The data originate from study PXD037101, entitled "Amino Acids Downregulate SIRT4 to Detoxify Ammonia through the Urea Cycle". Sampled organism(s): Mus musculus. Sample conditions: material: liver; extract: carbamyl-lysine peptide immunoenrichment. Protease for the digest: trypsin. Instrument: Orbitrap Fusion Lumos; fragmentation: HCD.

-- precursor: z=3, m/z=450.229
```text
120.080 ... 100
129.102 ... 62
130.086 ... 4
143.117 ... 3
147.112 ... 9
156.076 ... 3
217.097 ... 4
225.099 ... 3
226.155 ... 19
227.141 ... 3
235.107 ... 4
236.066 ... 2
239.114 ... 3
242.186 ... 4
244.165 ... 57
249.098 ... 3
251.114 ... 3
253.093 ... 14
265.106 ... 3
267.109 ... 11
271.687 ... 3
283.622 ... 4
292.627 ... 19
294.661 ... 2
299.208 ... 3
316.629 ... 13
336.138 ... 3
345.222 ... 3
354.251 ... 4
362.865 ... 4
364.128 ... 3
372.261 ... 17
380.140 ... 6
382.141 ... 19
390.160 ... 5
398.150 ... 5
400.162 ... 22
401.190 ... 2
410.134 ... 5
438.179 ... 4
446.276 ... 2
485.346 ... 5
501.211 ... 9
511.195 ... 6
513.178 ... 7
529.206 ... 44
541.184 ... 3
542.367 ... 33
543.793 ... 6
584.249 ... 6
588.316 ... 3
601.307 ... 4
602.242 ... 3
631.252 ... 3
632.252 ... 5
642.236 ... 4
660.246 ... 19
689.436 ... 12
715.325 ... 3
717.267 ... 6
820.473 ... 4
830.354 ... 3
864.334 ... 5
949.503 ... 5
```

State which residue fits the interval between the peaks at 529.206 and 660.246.
The observed gap, 131.040, agrees with the residue mass of methionine (M), 131.040.

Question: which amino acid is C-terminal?
Lysine (K).

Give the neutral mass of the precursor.
The expression (m/z − 1.00728) × 3 evaluates to 1347.665 Da.

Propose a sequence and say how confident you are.
FDHEMFGLKPK (99%)

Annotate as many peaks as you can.
120.080 is F immonium | 129.102 is y1-H2O | 244.165 is y2 | 529.206 is b4 | 542.367 is y5 | 400.162 is b3 | 226.155 is y2-H2O | 660.246 is b5 | 372.261 is y3 | 253.093 is internal-DH | 689.436 is y6 | 267.109 is internal-HE | 501.211 is a4 | 147.112 is y1 | 513.178 is internal-DHEM | 511.195 is b4-H2O | 380.140 is internal-HEM-H2O | 543.793 is y9++ | 632.252 is a5 | 485.346 is y4 | 864.334 is b7 | 398.150 is internal-HEM | 362.865 is y9+++ | 242.186 is internal-LK | 354.251 is y3-H2O | 820.473 is y7 | 601.307 is y10++ | 130.086 is y1-NH3 | 642.236 is b5-H2O | 235.107 is a2 | 249.098 is internal-HE-H2O | 336.138 is internal-MFG | 225.099 is internal-DH-CO | 271.687 is y5++ | 239.114 is internal-HE-CO | 227.141 is y2-NH3 | 265.106 is b4++ | 299.208 is internal-GLK | 345.222 is y6++ | 446.276 is internal-FGLK